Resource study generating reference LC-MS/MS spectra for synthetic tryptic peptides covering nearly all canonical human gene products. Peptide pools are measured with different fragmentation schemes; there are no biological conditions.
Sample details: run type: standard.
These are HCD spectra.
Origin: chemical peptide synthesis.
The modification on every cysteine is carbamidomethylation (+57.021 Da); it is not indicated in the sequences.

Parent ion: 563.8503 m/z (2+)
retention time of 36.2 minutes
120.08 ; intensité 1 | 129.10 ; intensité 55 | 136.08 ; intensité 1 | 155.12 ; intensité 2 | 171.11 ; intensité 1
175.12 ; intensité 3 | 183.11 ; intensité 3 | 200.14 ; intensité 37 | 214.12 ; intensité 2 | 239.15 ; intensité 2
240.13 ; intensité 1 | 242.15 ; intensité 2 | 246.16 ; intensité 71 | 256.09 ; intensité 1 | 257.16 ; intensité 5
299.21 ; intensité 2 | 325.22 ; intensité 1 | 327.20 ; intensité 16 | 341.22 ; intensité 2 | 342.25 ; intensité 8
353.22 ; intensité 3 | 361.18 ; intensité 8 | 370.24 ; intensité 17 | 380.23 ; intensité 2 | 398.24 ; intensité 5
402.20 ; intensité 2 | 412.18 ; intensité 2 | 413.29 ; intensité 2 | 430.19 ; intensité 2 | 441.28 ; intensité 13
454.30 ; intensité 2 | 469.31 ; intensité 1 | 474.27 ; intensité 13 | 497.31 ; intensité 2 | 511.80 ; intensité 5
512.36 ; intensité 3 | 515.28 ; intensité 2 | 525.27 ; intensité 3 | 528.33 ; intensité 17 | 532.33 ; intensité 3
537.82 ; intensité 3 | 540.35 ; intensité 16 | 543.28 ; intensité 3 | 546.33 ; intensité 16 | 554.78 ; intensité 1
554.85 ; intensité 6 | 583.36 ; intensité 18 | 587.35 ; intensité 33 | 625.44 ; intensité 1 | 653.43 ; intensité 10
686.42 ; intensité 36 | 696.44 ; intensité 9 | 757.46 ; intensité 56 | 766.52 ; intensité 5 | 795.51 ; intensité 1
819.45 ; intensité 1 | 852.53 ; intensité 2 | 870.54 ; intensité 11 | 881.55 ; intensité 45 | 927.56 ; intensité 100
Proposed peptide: AKGLAVLIDAR - almost certain, 99%
Mods: none; Error: -0.8 ppm; Measured neutral mass: 1125.686 Da
Assigned peaks:
927.56 → y9+
246.16 → y2+
757.46 → y7+
881.55 → b9+
200.14 → b2+
686.42 → y6+
587.35 → y5+
528.33 → y10++
370.24 → b4+
540.35 → b6+
474.27 → y4+
441.28 → b5+
870.54 → y8+
653.43 → b7+
342.25 → a4+
361.18 → y3+
554.85 → p-H2O++
766.52 → b8+
257.16 → b3+
183.11 → b2-NH3+
353.22 → b4-NH3+
512.36 → a6+
175.12 → y1+
413.29 → a5+
341.22 → internal-GLAV
852.53 → y8-H2O+
299.21 → internal-KGL
242.15 → internal-GLA
239.15 → b3-H2O+
240.13 → b3-NH3+
625.44 → a7+
171.11 → internal-GL